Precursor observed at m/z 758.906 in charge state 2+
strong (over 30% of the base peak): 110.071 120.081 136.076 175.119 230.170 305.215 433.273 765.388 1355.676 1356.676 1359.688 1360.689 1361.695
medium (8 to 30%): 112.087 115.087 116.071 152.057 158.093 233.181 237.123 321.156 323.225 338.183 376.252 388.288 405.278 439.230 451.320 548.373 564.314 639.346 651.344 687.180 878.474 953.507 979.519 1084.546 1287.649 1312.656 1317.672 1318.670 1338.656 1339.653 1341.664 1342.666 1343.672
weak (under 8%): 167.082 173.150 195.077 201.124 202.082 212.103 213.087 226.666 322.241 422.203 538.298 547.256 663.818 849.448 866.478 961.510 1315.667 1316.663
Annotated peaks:
- 175.119: y1
- 338.183: y2
- 439.230: y3
- 538.298: y4
- 639.346: y5
- 866.478: y7
- 953.507: y8
- 1084.546: y9
- 433.273: b1
- 564.314: b2
- 651.344: b3
- 765.388: b4
- 878.474: b5
- 979.519: b6
- 158.093: y1-NH3
- 321.156: y2-NH3
- 422.203: y3-NH3
- 849.448: y7-NH3
- 961.510: b6-H2O
- 405.278: a1
- 112.087: immonium R-NH3
- 136.076: immonium Y
- 305.215: cleaved tag
Peptide: (tmtpro)-QMSNITVTYR (firm, 99%)
Chemical formula: C59[13C]7H110N16[15N]2O20S
Calculated mass: 1515.8040 Da
Matched intensity: 37%
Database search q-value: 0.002
Protein: Small nuclear ribonucleoprotein Sm D3 (SNRPD3, P62318)
Location: 42-51
Precursor neutral mass: 1515.797 Da
Specificity: one end was not made by the enzyme
Residues whose order the peaks leave open: none

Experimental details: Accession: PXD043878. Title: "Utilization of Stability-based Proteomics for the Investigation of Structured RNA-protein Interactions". Organism of origin: Homo sapiens. Protease used: trypsin. The spectra come from Orbitrap Exploris 480, and fragmentation was by HCD.